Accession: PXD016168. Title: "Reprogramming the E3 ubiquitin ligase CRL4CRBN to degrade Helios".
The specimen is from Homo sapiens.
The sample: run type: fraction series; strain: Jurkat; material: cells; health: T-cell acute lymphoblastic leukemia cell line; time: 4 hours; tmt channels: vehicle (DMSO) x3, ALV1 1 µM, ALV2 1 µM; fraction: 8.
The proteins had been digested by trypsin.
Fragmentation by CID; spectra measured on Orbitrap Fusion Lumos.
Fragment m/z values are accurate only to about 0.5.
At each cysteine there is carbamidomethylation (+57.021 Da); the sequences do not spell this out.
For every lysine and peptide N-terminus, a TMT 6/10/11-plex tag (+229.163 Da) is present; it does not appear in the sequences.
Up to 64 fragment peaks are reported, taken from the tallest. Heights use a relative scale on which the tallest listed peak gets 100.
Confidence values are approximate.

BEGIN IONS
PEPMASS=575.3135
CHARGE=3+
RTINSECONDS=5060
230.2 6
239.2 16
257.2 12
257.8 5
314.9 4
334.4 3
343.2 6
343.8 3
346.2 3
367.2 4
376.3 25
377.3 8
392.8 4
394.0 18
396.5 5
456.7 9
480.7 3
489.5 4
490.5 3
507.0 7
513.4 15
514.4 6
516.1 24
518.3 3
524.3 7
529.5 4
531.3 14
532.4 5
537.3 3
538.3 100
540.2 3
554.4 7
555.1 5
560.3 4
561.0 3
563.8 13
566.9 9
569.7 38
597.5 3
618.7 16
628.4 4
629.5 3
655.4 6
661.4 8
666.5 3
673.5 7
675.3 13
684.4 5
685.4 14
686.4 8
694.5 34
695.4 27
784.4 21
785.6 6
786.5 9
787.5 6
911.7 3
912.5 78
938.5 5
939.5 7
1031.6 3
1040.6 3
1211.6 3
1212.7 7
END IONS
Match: AMVYPFTGDHK (prob. 99%)
Elemental formula: C74[13C]8H124N16[15N]2O20S; Theoretical neutral mass: 1722.9169 Da; Mass error: +1.0 ppm; Matched intensity: 36%; Backbone bonds with an ion: 7 of 10; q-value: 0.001; From protein: ATP-citrate synthase (ACLY, P53396); Position in protein: 528-538; Species: Homo sapiens; Termini: one end was not made by the enzyme
Peak labels:
343.2 → y4^2
376.3 → y1
377.3 → y1 iso1
394.0 → y5^2
513.4 → y2
514.4 → y2 iso1
516.1 → y7^2
531.3 → b3
532.4 → b3 iso1
569.7 → precursor-H2O^3
628.4 → y3
675.3 → b10^2
685.4 → y4
686.4 → y4 iso1
694.5 → b4
786.5 → y5
787.5 → y5 iso1
938.5 → b6
1211.6 → b9